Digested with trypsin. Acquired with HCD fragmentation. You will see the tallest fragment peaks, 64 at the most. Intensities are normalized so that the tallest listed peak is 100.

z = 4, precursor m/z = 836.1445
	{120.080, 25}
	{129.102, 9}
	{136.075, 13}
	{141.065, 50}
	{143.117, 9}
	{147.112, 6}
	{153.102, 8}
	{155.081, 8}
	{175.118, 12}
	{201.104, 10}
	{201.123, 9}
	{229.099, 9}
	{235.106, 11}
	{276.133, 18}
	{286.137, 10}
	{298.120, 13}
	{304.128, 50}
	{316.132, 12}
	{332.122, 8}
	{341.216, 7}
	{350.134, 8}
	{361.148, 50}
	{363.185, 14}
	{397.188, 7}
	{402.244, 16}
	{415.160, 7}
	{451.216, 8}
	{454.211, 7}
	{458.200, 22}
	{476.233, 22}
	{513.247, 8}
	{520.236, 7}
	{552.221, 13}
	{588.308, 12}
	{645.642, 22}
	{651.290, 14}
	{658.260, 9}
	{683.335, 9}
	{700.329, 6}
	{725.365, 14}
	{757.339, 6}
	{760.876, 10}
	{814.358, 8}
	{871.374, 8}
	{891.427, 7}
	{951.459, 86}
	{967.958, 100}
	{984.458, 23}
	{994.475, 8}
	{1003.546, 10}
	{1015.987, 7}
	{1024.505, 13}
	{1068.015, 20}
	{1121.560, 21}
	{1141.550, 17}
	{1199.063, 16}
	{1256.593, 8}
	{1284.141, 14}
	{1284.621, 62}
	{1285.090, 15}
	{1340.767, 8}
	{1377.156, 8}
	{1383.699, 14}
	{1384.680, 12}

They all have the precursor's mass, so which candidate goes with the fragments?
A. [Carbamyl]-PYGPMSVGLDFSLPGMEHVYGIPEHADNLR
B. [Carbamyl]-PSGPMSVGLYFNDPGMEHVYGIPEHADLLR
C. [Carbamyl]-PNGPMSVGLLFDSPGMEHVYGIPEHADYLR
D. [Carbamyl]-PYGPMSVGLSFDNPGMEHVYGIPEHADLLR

The answer is A.

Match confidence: very high
Annotated peaks:
175.118	y1
402.244	y3
588.308	y5
725.365	y6
363.185	y6^2
951.459	y8
476.233	y8^2
1121.560	y10
1284.621	y11
1383.699	y12
760.876	y13^2
967.958	y17^2
645.642	y17^3
1024.505	y18^2
683.335	y18^3
1068.015	y19^2
1141.550	y20^2
1199.063	y21^2
1377.156	y25^2
994.475	y27^3
141.065	b1
304.128	b2
361.148	b3
458.200	b4
1015.987	y18-NH3^2
658.260	b6-H2O
814.358	b8-H2O
276.133	a2
155.081	internal GP
201.104	internal PM-CO
201.123	internal SL
229.099	internal PM
235.106	internal FS
286.137	internal GLD
298.120	internal PMS-H2O
316.132	internal PMS
332.122	internal DFS-H2O
350.134	internal DFS
415.160	internal PGME
552.221	internal PGMEH
651.290	internal PGMEHV
120.080	F immonium
136.075	Y immonium